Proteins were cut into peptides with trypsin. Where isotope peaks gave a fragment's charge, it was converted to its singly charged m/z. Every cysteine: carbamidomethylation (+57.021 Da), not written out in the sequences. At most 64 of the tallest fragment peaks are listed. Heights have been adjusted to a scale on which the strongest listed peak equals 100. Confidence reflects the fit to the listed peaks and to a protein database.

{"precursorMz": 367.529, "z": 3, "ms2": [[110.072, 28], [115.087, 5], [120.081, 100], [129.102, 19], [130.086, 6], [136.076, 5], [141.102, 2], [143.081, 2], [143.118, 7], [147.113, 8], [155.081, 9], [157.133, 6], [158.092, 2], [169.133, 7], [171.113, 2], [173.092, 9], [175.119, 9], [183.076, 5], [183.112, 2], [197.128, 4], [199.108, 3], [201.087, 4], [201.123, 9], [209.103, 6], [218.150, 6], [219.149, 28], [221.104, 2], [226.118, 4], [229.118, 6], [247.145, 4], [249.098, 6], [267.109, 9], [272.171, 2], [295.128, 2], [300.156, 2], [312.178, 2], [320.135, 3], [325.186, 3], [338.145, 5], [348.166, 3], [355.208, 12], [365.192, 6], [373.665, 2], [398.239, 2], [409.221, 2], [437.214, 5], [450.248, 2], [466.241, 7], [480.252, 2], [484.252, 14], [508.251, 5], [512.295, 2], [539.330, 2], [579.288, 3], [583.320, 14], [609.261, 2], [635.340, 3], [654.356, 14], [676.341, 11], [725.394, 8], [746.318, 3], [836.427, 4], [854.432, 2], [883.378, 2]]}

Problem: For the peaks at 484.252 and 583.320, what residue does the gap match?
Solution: Gap: 99.068 | Match: valine (V) | Residue mass: 99.068

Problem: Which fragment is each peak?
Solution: y1 147.11 | y2 218.15 | y3 355.21 | y4 484.25 | y5 583.32 | y6 654.36 | y7 725.39 | y8 854.43 | b2 247.15 | y1-H2O 129.10 | y1-NH3 130.09 | y2-NH3 201.12 | y4-H2O 466.24 | y8-H2O 836.43 | a2 219.15 | int(AA-CO) 115.09 | int(AA) 143.08 | int(AV-CO) 143.12 | int(AV) 171.11 | int(EA-CO) 173.09 | int(EA-H2O) 183.08 | int(EA) 201.09 | int(HA) 209.10 | int(VE) 229.12 | int(EH-H2O) 249.10 | int(EH) 267.11 | int(VEA) 300.16 | int(EHA-H2O) 320.14 | int(EHA) 338.15 | int(AVEH) 437.21 | H immonium 110.07 | F immonium 120.08

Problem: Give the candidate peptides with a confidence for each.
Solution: FVEAAVEHAK
Estimated probability: 0.99
Close rivals: none in contention

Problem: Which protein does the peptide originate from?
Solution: Aldehyde dehydrogenase 1A1 (LOC118268491, A0A9R0EA72, Spodoptera frugiperda), residues 305 to 314 (not unique: other genes encoding it, 2).

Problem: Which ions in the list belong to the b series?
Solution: b2.